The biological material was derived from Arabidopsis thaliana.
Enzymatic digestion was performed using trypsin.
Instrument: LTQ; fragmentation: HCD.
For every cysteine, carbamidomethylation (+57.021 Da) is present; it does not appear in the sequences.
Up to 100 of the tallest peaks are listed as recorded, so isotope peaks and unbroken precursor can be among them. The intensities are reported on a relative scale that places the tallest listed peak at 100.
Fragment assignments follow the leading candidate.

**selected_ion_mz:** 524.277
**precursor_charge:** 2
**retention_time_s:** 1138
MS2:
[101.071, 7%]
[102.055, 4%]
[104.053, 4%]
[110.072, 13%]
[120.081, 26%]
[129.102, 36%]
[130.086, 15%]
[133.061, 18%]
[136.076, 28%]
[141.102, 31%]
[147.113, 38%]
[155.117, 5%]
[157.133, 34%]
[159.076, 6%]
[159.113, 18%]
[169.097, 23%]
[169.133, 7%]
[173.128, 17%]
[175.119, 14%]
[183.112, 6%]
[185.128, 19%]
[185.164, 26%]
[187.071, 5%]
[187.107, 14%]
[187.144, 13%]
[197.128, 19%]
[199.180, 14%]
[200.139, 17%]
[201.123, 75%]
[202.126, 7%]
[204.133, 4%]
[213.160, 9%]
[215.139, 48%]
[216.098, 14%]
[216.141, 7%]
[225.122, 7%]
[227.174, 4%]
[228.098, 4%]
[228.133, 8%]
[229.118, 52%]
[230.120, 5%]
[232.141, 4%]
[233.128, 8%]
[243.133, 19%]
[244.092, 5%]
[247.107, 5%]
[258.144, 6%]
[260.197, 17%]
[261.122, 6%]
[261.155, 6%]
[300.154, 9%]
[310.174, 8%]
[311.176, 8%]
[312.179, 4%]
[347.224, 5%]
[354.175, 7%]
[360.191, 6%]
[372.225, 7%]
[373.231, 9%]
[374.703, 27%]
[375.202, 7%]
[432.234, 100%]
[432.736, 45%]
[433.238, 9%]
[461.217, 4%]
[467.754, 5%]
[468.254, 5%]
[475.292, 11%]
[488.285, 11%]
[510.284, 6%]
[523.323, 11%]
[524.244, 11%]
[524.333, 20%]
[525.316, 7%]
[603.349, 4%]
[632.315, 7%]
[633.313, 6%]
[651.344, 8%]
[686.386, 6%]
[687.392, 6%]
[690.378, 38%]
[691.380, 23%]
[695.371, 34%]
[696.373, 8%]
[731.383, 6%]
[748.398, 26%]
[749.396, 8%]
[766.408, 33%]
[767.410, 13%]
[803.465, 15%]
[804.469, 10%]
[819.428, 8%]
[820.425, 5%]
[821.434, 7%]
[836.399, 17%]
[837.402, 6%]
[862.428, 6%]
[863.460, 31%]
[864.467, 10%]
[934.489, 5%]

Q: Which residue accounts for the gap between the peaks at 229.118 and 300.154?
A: The residue mass of alanine (A) is 71.037, which matches the gap of 71.036.

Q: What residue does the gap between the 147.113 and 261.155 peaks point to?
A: Measured gap 114.042 versus residue mass 114.043: a match to asparagine (N).

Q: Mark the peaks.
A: 147.113: y1, 261.155: y2, 488.285: y4, 651.344: y5, 748.398: y6, 374.703: y6++, 819.428: y7, 229.118: b2, 300.154: b3, 129.102: y1-H2O, 130.086: y1-NH3, 201.123: a2, 360.191: int. PYV, 101.071: Imm-Q, 136.076: Imm-Y, 202.126: a2 M+1, 230.120: b2 M+1, 375.202: y6++ M+1, 749.396: y6 M+1, 820.425: y7 M+1

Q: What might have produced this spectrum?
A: DLAPYVQNK (99%)